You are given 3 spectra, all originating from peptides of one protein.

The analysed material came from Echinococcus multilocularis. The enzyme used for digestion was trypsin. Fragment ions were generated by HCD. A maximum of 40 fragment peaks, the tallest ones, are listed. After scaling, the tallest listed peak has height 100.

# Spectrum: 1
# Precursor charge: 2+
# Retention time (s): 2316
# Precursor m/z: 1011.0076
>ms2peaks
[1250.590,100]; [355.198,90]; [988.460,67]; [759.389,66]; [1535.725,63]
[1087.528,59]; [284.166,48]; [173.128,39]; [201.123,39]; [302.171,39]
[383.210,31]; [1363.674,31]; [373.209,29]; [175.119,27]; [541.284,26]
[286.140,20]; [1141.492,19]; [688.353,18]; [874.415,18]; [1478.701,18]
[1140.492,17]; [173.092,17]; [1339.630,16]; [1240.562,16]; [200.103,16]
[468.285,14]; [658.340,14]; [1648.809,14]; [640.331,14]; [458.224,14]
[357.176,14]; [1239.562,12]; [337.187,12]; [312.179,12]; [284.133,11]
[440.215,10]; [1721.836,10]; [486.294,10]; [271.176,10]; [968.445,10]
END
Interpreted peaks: 175.119 (y(1)); 312.179 (y(2)); 541.284 (y(5)); 688.353 (y(6)); 759.389 (y(7)); 874.415 (y(8)); 988.460 (y(9)); 1087.528 (y(10)); 1250.590 (y(11)); 1363.674 (y(12)); 1478.701 (y(13)); 1535.725 (y(14)); 1648.809 (y(15)); 201.123 (b(2)); 302.171 (b(3)); 373.209 (b(4)); 486.294 (b(5)); 658.340 (b(7)); 355.198 (b(4)-H2O); 468.285 (b(5)-H2O); 640.331 (b(7)-H2O); 173.128 (a(2)); 173.092 (internal-TA); 286.140 (internal-LGD); 357.176 (internal-ALGD)
Rank 1: SLTALGDIYVNDAFGTAHR, near certain

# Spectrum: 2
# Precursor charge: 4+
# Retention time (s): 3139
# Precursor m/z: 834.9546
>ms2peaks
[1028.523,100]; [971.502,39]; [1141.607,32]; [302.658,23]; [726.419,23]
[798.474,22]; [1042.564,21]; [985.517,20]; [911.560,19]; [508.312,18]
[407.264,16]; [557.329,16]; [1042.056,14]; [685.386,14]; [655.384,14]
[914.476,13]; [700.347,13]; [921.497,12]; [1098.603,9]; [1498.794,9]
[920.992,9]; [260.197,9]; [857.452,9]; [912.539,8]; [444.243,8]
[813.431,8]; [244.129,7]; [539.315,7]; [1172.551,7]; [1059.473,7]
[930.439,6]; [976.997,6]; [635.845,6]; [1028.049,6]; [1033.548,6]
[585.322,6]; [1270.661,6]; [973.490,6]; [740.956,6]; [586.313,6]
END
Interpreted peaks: 260.197 (y(2)); 407.264 (y(3)); 508.312 (y(4)); 655.384 (y(5)); 726.419 (y(6)); 857.452 (y(7)); 914.476 (y(8)); 971.502 (y(9)); 1028.523 (y(10)); 1141.607 (y(11)); 444.243 (b(4)); 557.329 (b(5)); 685.386 (b(6)); 798.474 (b(7)); 911.560 (b(8)); 635.845 (b(11)++); 1498.794 (b(13)); 920.992 (b(16)++); 985.517 (b(17)++); 1042.056 (b(18)++); 1098.603 (b(19)++); 539.315 (b(5)-H2O); 976.997 (b(17)-NH3++); 1033.548 (b(18)-NH3++); 244.129 (internal-DK); 921.497 (b(16)++ isotope); 1042.564 (b(18)++ isotope)
Rank 1: VTDKIQLINNMLDKVDELIIGGGMAFTFLK, near certain

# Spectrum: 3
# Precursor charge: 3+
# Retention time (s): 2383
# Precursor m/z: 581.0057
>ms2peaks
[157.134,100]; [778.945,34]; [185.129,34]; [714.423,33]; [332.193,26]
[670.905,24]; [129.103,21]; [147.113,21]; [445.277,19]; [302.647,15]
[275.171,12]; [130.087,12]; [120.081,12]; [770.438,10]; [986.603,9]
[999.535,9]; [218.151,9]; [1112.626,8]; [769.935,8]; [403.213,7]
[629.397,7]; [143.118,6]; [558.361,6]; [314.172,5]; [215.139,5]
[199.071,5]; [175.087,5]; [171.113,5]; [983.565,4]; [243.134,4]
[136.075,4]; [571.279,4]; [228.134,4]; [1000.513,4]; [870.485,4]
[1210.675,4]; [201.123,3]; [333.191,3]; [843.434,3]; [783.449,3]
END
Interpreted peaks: 147.113 (y(1)); 218.151 (y(2)); 275.171 (y(3)); 332.193 (y(4)); 445.277 (y(5)); 558.361 (y(6)); 629.397 (y(7)); 986.603 (y(10)); 670.905 (y(13)++); 714.423 (y(14)++); 778.945 (y(15)++); 185.129 (b(2)); 314.172 (b(3)); 999.535 (b(9)); 129.103 (y(1)-H2O); 130.087 (y(1)-NH3); 201.123 (y(2)-NH3); 769.935 (y(15)-H2O++); 770.438 (y(15)-NH3++); 157.134 (a(2)); 143.118 (internal-LG-CO); 171.113 (internal-LG); 215.139 (internal-LE-CO); 228.134 (internal-LGG); 243.134 (internal-LE); 120.081 (imm. F)
Rank 1: ALESPTRPFLAILGGAK, near certain

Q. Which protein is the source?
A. Phosphoglycerate kinase (EmuJ_001043100, A0A068YDR2).

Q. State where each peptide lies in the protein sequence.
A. SLTALGDIYVNDAFGTAHR (151-169), ALESPTRPFLAILGGAK (198-214), VTDKIQLINNMLDKVDELIIGGGMAFTFLK (215-244).

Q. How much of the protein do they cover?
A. Residue count: 66 covered of 433 total (15%).